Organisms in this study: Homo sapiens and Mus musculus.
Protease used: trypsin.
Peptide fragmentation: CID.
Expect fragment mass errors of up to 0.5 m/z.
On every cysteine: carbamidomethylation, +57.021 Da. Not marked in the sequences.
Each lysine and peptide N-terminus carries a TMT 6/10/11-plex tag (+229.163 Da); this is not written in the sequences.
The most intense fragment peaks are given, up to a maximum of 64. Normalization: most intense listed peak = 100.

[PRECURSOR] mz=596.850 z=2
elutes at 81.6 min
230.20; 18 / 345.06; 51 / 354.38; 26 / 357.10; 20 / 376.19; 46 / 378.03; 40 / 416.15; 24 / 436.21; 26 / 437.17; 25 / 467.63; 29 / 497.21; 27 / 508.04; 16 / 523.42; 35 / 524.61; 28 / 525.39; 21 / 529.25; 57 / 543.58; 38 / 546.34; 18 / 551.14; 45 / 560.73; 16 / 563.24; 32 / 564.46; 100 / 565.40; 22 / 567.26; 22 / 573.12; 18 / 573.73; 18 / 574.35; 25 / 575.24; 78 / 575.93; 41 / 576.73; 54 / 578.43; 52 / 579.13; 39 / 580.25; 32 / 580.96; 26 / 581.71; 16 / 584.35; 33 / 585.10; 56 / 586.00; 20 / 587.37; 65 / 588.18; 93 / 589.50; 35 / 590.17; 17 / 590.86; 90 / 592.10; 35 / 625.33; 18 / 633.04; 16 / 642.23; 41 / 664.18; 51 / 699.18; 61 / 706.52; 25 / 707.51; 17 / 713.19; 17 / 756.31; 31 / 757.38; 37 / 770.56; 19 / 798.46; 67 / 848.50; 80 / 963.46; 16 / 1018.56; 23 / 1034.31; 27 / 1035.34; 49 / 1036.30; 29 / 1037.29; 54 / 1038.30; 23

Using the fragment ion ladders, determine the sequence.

Precursor neutral mass is 1191.685 Da (m/z 596.850, charge state 2+).

Stepping through the y ions from the C-terminus, beginning from water plus a proton (19.018):
y? 551.14: +532.12 = residues left unassigned
y? 664.18: +113.04 = L/I
y? 848.50: +184.32 = a mass that would fit A + L/I, or P + S
MH+ - last y ion: 344.19 = D with the terminal +229.16

The b-ion series, read from the N-terminus, with a start of 1.007 (one proton):
b1 345.06: +344.05 = D with the terminal +229.16
b2 416.15: +71.09 = A
b3 529.25: +113.10 = L/I
b4 642.23: +112.98 = L/I
b5 699.18: +56.95 = G
b6 798.46: +99.28 = V
b8 1018.56: +220.10 = a mass that would fit G + Y
Interval from the last b ion to the full peptide (MH+ less H2O): 156.12 = R

Combined: DALLGV{220.10}R. These steps give only the mass of each gap. Leu and Ile weigh the same, so both are written L.

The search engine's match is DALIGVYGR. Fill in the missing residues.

Gap 220.10 -> YG (220.085)
Total: 1191.681 Da calculated, 1191.685 Da from the precursor.

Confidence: 0.99
What each peak is: 345.06 [b1]; 416.15 [b2]; 529.25 [b3]; 551.14 [y5]; 587.37 [precursor-H2O++]; 642.23 [b4]; 664.18 [y6]; 699.18 [b5]; 798.46 [b6]; 848.50 [y8]; 1018.56 [b8]